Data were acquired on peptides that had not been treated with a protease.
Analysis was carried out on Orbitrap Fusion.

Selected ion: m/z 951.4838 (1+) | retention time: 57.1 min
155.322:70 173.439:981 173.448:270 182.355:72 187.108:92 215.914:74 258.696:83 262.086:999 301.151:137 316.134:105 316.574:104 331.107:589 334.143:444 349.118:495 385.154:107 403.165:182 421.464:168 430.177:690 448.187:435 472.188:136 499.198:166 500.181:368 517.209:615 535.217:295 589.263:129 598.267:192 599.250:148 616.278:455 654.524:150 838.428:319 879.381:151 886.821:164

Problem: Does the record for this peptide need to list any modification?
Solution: Yes, modified as follows: oxidation on M3.

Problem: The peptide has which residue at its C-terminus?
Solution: Leucine or isoleucine, symbol L/I.

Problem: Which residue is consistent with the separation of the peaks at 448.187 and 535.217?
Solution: The spacing of 87.030 matches serine (S), whose residue mass is 87.032.

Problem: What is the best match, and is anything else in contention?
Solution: SVM[+15.9949]NSVVSL, 98%

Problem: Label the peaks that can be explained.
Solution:
187.11 b(2)
301.15 internal NSV
331.11 internal M[+15.9949]NS-H2O
334.14 b(3)
349.12 internal M[+15.9949]NS
430.18 b(4)-H2O
448.19 b(4)
517.21 b(5)-H2O
535.22 b(5)
616.28 b(6)-H2O